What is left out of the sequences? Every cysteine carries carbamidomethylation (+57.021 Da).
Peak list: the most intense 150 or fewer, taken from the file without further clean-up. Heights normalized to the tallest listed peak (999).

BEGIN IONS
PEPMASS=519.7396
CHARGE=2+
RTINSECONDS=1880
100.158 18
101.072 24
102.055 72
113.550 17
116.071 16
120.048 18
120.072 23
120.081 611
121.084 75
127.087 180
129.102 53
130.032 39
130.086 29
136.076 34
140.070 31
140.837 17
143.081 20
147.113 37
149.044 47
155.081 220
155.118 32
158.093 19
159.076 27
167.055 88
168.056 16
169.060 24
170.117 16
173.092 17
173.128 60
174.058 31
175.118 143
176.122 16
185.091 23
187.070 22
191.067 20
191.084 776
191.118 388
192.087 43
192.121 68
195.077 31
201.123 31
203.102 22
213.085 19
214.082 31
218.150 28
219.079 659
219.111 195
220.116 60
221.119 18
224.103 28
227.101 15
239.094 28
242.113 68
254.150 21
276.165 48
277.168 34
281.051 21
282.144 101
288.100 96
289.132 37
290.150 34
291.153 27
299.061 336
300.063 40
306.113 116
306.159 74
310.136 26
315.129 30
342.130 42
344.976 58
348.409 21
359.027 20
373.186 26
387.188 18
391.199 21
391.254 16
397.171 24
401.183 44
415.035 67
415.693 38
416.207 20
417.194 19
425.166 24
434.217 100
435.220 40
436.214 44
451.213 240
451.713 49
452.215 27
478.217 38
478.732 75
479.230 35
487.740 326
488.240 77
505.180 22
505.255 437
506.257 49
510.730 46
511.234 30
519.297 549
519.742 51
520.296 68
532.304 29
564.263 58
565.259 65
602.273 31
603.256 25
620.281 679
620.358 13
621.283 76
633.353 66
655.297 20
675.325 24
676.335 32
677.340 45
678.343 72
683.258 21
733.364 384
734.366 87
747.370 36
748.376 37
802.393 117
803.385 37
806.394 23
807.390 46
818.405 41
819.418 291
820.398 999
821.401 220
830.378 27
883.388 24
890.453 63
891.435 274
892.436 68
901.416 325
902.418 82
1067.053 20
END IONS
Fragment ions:
m/z 175.118: y1 +R
m/z 306.159: y2 +M
m/z 434.217: y3 +Q
m/z 505.255: y4 +A
m/z 620.281: y5 +D
m/z 733.364: y6 +I
m/z 820.398: y7 +S
m/z 891.435: y8 +A
m/z 219.079: b2 +M[+15.9949]A
m/z 306.113: b3 +S
m/z 158.093: y1-NH3
m/z 289.132: y2-NH3
m/z 416.207: y3-H2O
m/z 417.194: y3-NH3
m/z 602.273: y5-H2O
m/z 603.256: y5-NH3
m/z 802.393: y7-H2O
m/z 155.081: b2-CH4SO
m/z 242.113: b3-CH4SO
m/z 288.100: b3-H2O
m/z 401.183: b4-H2O
m/z 120.048: a1
m/z 191.084: a2
m/z 487.740: parent-CH4SO++
m/z 510.730: parent-H2O++
m/z 519.742: parent++
m/z 159.076: int. AS
m/z 173.128: int. SI-CO
m/z 187.070: int. DA
m/z 201.123: int. SI
m/z 315.129: int. DAQ
m/z 387.188: int. ASID
m/z 101.072: immonium Q
m/z 176.122: y1 isotope
m/z 192.087: a2 isotope
m/z 435.220: y3 isotope
m/z 488.240: parent-CH4SO++ isotope
m/z 506.257: y4 isotope
m/z 511.234: parent-H2O++ isotope
m/z 621.283: y5 isotope
m/z 734.366: y6 isotope
m/z 821.401: y7 isotope
m/z 892.436: y8 isotope
Likeliest peptide: M[+15.9949]ASIDAQMR
Chance of being right: 0.99
Mods: oxidation on M1
Formula: C40H71N13O15S2
Matched intensity: 52%
Protein match: phosphoenolpyruvate carboxylase (AXG93_2442s1010, A0A176VE82)
Residues the ladder does not order: none

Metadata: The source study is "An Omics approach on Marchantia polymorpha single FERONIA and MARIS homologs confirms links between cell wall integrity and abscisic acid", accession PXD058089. Species: Marchantia polymorpha. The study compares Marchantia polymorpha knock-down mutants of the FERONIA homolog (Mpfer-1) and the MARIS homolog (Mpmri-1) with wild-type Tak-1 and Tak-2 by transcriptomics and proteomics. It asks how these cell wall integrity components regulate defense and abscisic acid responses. Experimental condition: run type: fraction series; material: thallus with rhizoids; pooled conditions: Tak-1, Tak-2, Mpfer-1, Mpmri-1; extract: strong cation exchange fractionation; fraction: SCX fraction 5. Enzyme used for proteolysis: trypsin. Mass spectrometer Q Exactive Plus, fragmentation HCD.